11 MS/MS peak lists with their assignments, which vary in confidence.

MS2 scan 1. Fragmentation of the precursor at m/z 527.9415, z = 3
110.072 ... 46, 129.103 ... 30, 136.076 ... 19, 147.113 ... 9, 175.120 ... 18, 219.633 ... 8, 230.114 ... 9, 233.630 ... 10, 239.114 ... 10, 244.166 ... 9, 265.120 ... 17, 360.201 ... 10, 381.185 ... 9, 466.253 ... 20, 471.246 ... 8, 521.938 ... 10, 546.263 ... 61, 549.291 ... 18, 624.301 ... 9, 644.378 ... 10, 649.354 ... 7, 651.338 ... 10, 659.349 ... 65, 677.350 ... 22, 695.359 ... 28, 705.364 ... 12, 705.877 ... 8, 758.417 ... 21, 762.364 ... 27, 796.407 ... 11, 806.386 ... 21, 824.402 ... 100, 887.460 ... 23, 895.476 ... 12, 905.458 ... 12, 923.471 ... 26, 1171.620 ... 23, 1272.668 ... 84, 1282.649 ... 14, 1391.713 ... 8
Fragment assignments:
H immonium: 110.072
y1: 175.120
int TQ: 230.114
b4^2: 233.630
int TH: 239.114
y5-NH3^2: 265.120
y3: 360.201
b4: 466.253
precursor-H2O^3: 521.938
y5: 546.263
b5-H2O: 549.291
y6: 659.349
b6-H2O: 677.350
b6: 695.359
y7: 758.417
a7: 796.407
b7-H2O: 806.386
b7: 824.402
y8: 887.460
a8: 895.476
b8-H2O: 905.458
b8: 923.471
Putative IDs: {"RATHTQEVLGEQGR": "99%"}

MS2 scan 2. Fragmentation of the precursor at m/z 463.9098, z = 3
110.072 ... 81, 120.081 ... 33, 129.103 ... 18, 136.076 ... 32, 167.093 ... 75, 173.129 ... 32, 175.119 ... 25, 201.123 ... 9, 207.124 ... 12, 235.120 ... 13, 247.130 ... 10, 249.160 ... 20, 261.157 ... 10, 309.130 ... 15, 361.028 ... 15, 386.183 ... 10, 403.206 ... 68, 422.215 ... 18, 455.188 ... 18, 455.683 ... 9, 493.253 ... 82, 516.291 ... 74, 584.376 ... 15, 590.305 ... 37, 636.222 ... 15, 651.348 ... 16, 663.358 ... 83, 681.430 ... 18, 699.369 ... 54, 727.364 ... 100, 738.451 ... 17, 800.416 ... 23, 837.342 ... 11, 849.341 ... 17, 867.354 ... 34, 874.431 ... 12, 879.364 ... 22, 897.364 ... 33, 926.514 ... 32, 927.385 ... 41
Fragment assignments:
H immonium: 110.072
F immonium: 120.081
a1: 167.093
y1: 175.119
int PH-CO: 207.124
int PH: 235.120
b4^2: 247.130
b2: 309.130
y4-NH3: 386.183
y4: 403.206
b3: 422.215
b4: 493.253
y5: 516.291
b5: 590.305
y6: 663.358
a6: 699.369
b6: 727.364
y7: 800.416
b7: 874.431
Putative IDs: {"[+57.0215]-HNLAPHFIGGNR": "55%", "H[+57.0215]NLAPHFIGGNR": "20%"}
Same sequence; the site is what is uncertain.

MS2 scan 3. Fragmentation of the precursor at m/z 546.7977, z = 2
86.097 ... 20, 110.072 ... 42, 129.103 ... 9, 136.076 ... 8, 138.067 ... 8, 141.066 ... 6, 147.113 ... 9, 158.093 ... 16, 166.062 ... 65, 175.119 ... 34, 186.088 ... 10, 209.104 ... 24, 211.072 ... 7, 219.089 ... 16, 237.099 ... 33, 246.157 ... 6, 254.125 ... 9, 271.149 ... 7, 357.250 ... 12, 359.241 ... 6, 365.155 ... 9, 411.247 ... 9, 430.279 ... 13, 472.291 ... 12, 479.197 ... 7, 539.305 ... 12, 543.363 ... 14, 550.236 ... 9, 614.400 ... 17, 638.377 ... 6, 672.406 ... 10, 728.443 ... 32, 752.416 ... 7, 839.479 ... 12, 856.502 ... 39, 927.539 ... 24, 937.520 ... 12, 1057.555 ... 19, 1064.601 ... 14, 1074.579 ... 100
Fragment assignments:
L/I immonium: 86.097
H immonium: 110.072
a1: 138.067
y1-NH3: 158.093
b1: 166.062
y1: 175.119
int NA: 186.088
a2: 209.104
b2-H2O: 219.089
b2: 237.099
y2: 246.157
y3: 359.241
b3: 365.155
y4: 430.279
b4: 479.197
y5: 543.363
b5: 550.236
y6: 614.400
y7: 728.443
y8-NH3: 839.479
y8: 856.502
y9: 927.539
Putative IDs: {"[+27.9949]-HAQNALALAR": "90%"}

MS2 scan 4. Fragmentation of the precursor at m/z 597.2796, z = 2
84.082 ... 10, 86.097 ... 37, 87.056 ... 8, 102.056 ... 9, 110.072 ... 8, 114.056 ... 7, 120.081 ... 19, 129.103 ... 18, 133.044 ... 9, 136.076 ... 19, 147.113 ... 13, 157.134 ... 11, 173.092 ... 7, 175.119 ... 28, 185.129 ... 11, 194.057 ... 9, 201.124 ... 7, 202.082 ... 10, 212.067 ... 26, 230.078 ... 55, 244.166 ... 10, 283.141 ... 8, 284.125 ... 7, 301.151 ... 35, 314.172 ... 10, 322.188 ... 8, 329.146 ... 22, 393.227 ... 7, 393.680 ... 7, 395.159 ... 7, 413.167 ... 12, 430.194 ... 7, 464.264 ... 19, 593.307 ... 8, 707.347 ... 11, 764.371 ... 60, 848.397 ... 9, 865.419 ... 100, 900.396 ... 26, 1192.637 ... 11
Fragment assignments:
N immonium: 87.056
E immonium: 102.056
F immonium: 120.081
y1: 175.119
int VT: 201.124
a2: 202.082
b2-H2O: 212.067
b2: 230.078
a3: 301.151
y2: 322.188
b3: 329.146
y3: 393.227
b4-NH3: 413.167
b4: 430.194
y4: 464.264
y5: 593.307
y6: 707.347
y7: 764.371
y8-NH3: 848.397
y8: 865.419
Putative IDs: {"[+27.9949]-SNVTGNEAAFR": "80%", "S[+27.9949]NVTGNEAAFR": "5%"}
Same sequence; the site is what is uncertain.

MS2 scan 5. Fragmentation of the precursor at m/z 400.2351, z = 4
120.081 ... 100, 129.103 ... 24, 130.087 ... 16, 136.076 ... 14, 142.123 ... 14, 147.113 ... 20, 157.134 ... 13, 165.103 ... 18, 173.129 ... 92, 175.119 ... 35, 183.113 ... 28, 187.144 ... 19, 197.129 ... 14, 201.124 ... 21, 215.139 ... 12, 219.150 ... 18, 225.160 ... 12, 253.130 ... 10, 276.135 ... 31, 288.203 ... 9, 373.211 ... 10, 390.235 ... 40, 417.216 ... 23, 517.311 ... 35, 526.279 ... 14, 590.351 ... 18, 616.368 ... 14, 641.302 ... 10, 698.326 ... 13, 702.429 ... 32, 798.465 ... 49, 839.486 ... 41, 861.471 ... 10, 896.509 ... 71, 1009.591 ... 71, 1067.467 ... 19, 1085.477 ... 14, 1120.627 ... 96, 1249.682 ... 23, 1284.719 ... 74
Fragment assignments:
F immonium: 120.081
int TV-CO: 173.129
y1: 175.119
int TV-H2O: 183.113
a2: 187.144
b2-H2O: 197.129
int TV: 201.124
b2: 215.139
int FQ: 276.135
y2: 288.203
y4: 517.311
y6: 839.486
b8: 896.509
y8: 1009.591
y9-NH3: 1120.627
y10: 1284.719
Putative IDs: {"LTVFQLGHK[+57.0215]TQLR": "70%", "LTVFQLGH[+57.0215]KTQLR": "5%"}
Same sequence; the site is what is uncertain.

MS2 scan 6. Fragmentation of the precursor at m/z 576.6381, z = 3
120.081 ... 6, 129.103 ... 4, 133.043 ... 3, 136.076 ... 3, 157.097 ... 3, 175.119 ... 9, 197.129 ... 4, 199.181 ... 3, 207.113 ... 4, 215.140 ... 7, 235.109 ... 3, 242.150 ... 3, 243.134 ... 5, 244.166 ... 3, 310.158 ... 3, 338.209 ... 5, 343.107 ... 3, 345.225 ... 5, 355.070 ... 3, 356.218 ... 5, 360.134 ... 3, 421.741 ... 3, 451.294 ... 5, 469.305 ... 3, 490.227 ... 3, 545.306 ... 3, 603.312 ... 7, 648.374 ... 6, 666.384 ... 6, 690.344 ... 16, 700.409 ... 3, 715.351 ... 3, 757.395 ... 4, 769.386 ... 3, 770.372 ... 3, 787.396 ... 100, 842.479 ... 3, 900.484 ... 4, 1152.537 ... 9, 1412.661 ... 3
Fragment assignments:
C(cam) immonium: 133.043
y1: 175.119
a2: 215.140
int IQ: 242.150
b2: 243.134
b3-H2O: 338.209
b3: 356.218
int QC[+57.0215]A: 360.134
b4-H2O: 451.294
b4: 469.305
y3: 490.227
y4: 603.312
y5: 690.344
b6: 757.395
y6-H2O: 769.386
y6-NH3: 770.372
y6: 787.396
y7: 900.484
Putative IDs: {"EILIQC[+57.0215]ALPSLE[+57.0215]ER": "40%", "EILIQC[+57.0215]ALPSLEE[+57.0215]R": "35%"}
Same sequence; the site is what is uncertain.

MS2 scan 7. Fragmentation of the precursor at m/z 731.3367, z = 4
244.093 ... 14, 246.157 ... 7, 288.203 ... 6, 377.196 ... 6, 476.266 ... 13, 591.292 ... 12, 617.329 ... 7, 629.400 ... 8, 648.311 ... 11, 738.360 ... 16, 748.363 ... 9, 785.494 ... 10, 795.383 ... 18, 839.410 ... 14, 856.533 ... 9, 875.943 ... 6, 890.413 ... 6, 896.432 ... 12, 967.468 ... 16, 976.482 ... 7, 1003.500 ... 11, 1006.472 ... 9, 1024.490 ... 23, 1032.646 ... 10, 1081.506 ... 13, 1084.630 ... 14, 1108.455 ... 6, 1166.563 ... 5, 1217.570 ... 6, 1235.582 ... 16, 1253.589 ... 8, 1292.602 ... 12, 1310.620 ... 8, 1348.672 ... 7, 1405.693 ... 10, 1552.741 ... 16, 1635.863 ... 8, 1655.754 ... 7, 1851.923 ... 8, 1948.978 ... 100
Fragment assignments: none made
Putative IDs: no reliable match

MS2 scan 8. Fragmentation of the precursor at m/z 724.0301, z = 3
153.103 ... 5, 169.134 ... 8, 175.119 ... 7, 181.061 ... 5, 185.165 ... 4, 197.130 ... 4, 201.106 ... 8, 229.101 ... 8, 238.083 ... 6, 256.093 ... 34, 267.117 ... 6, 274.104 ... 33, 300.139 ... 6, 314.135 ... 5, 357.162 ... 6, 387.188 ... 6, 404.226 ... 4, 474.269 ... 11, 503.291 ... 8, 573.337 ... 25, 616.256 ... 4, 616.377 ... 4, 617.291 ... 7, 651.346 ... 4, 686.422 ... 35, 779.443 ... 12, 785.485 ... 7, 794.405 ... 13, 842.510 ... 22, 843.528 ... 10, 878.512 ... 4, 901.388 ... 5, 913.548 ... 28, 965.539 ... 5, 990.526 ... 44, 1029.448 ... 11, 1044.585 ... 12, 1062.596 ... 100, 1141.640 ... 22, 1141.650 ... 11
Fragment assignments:
y1: 175.119
int APM: 300.139
int DPT: 314.135
int GAPM: 357.162
y3: 474.269
y4: 573.337
int PTDSSQ: 616.256
y5: 686.422
y6: 785.485
y7: 842.510
b9: 901.388
y8: 913.548
b11: 1029.448
y9: 1044.585
y10: 1141.640
Putative IDs: {"ADPTDSSQVGAPMAGVLVE[+57.0215]LR": "75%"}

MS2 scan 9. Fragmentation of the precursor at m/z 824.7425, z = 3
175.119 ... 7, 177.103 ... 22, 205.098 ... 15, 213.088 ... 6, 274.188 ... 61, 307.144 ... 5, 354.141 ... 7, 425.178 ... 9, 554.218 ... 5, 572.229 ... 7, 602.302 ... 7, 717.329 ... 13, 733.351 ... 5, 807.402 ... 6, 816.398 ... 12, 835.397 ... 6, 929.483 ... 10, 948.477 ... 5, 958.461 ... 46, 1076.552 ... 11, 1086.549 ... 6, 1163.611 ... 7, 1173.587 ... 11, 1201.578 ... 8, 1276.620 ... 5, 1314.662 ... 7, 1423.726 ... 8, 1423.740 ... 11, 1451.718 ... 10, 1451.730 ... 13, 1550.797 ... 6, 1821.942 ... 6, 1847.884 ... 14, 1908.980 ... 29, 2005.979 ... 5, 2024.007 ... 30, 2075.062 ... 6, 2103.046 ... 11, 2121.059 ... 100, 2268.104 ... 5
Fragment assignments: none made
Putative IDs: unknown

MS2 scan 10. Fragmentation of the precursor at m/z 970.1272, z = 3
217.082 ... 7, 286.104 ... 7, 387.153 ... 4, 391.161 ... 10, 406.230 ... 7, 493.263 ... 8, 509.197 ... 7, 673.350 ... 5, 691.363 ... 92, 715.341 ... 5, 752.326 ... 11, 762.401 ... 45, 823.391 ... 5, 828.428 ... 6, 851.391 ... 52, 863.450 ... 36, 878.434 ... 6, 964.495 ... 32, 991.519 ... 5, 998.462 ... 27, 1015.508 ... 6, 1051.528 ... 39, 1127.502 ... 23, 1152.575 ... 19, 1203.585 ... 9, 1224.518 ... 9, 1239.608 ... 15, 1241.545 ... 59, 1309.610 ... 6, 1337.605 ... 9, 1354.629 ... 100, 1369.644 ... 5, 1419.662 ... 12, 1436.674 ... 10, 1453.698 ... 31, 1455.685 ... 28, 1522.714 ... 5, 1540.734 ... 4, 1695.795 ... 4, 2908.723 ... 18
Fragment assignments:
int SE: 217.082
int FEN: 391.161
y4: 406.230
y5: 493.263
b5-H2O: 509.197
y7-H2O: 673.350
y7: 691.363
int PQVFEN: 715.341
b7: 752.326
y8: 762.401
a8: 823.391
b8: 851.391
y9: 863.450
y10: 964.495
b9: 998.462
y11: 1051.528
b10: 1127.502
y12: 1152.575
b11-NH3: 1224.518
y13: 1239.608
b11: 1241.545
b12-NH3: 1337.605
b12: 1354.629
b13-NH3: 1436.674
b13: 1453.698
y15: 1455.685
b14-H2O: 1522.714
b14: 1540.734
Putative IDs: {"EGD[-18.0106]DKPQVFENIVSESTSTTAPTSSATK": "40%", "EGDD[-18.0106]KPQVFENIVSESTSTTAPTSSATK": "40%", "E[-18.0106]GDDKPQVFENIVSESTSTTAPTSSATK": "5%"}
Same sequence; the site is what is uncertain.

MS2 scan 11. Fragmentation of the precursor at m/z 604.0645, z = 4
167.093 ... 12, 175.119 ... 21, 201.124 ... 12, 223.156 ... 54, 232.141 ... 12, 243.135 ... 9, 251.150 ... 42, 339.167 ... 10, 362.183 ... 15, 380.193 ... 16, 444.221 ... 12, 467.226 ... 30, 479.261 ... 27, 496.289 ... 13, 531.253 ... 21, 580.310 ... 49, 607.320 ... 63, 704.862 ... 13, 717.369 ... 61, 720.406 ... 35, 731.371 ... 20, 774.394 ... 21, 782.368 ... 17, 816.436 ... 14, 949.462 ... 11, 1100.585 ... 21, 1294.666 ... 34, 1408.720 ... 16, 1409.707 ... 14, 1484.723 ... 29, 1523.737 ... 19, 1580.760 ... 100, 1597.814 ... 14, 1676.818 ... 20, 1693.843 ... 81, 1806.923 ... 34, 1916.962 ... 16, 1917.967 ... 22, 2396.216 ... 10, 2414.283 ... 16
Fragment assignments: none made
Putative IDs: no confident match

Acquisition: Sample: Sordaria macrospora. Mycelium ground in liquid nitrogen, lysed, SDS-denatured; biotinylated proteins enriched on Strep-Tactin Sepharose, short SDS-PAGE, in-gel trypsin digest, C18 StageTips; nanoLC C18 50 cm, Q Exactive HF, HCD, label-free quantification (MaxQuant). Enzymatic digestion was performed using trypsin. Data were collected on Q Exactive HF. Fragment peaks have been charge-reduced to 1+ wherever their charge could be determined.